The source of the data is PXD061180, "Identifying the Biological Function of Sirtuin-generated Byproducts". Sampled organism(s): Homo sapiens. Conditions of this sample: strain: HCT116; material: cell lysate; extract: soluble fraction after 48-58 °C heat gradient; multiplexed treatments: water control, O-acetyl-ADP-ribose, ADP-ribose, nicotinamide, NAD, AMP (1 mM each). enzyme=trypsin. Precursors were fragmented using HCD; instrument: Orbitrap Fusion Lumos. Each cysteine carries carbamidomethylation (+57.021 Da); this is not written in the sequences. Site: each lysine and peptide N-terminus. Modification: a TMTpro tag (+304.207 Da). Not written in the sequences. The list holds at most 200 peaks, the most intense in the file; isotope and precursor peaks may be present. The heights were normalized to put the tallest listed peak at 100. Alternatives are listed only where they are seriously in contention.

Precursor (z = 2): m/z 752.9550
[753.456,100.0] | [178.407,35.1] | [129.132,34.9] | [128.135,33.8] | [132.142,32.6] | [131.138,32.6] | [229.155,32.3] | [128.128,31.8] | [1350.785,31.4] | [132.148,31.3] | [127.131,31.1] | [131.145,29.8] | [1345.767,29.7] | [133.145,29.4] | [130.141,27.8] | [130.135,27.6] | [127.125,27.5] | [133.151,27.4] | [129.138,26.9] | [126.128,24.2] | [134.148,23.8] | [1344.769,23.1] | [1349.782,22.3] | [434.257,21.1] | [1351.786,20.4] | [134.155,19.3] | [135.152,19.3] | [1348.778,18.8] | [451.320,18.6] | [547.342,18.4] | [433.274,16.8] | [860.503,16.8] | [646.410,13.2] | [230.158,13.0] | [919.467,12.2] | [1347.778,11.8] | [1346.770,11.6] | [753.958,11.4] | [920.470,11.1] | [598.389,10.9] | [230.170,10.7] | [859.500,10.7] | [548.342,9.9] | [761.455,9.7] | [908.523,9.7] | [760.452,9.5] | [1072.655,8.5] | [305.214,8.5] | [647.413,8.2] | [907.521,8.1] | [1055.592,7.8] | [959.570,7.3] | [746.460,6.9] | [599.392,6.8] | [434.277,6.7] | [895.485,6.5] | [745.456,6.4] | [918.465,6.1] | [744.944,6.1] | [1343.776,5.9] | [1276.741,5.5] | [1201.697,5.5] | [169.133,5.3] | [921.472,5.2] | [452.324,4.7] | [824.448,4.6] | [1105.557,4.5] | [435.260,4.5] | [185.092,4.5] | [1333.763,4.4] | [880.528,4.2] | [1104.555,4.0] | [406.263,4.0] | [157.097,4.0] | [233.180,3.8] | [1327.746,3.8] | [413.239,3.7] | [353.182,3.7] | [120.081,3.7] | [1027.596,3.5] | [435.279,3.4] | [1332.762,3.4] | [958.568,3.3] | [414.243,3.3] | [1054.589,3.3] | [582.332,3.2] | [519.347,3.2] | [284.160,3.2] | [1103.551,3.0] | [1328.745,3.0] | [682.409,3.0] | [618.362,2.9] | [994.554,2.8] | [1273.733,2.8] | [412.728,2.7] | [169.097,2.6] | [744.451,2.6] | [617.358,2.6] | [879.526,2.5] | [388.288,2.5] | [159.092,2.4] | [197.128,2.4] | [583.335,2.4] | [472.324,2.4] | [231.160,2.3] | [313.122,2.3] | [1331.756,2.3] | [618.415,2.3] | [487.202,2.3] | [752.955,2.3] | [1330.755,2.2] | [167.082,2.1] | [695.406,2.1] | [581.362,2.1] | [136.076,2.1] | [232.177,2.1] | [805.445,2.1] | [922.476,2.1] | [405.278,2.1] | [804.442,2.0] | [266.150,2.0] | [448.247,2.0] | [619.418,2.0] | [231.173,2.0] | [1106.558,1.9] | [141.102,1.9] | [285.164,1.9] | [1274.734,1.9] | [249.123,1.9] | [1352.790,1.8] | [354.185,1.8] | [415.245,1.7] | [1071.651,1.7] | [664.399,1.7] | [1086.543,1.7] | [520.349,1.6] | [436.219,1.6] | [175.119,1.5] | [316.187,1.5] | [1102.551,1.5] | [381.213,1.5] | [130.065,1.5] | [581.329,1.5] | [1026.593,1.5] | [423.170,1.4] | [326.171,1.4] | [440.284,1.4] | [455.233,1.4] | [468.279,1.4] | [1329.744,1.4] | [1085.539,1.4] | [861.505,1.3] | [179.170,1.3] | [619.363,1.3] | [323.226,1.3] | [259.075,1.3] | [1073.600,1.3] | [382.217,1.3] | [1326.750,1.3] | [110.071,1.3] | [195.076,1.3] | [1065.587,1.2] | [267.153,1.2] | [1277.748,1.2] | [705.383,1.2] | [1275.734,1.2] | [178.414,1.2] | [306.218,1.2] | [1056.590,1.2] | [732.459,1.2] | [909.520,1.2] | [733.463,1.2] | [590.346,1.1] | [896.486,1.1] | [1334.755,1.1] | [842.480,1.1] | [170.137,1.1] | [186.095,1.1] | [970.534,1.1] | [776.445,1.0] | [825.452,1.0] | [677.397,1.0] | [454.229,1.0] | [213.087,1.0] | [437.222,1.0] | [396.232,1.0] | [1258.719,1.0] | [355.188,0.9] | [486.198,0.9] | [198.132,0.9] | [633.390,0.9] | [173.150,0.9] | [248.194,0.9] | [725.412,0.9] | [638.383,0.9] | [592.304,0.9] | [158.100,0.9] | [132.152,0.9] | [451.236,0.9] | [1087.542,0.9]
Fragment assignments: 120.081 imm. F | 126.128 reporter | 127.125 reporter | 127.131 reporter | 128.128 reporter | 128.135 reporter | 129.132 reporter | 129.138 reporter | 130.135 reporter | 130.141 reporter | 131.138 reporter | 131.145 reporter | 132.142 reporter | 132.148 reporter | 132.152 reporter | 133.145 reporter | 133.151 reporter | 134.148 reporter | 134.155 reporter | 135.152 reporter | 305.214 cleaved tag | 306.218 cleaved tag iso1 | 406.263 a1 | 434.257 b1 | 435.260 b1 iso1 | 451.320 y1 | 452.324 y1 iso1 | 519.347 a2 | 520.349 a2 iso1 | 547.342 b2 | 548.342 b2 iso1 | 581.362 y2-NH3 | 598.389 y2 | 599.392 y2 iso1 | 618.415 a3 | 646.410 b3 | 647.413 b3 iso1 | 732.459 a4 | 745.456 y3 | 752.955 prec^2 | 760.452 b4 | 842.480 y4-NH3 | 859.500 y4 | 879.526 a5 | 907.521 b5 | 958.568 y5 | 1026.593 a6 | 1054.589 b6 | 1071.651 y6
Assignment: ELVNFFK (confidence 0.99)
Share of listed intensity explained: 48%
Backbone bonds with an ion: 6 of 6
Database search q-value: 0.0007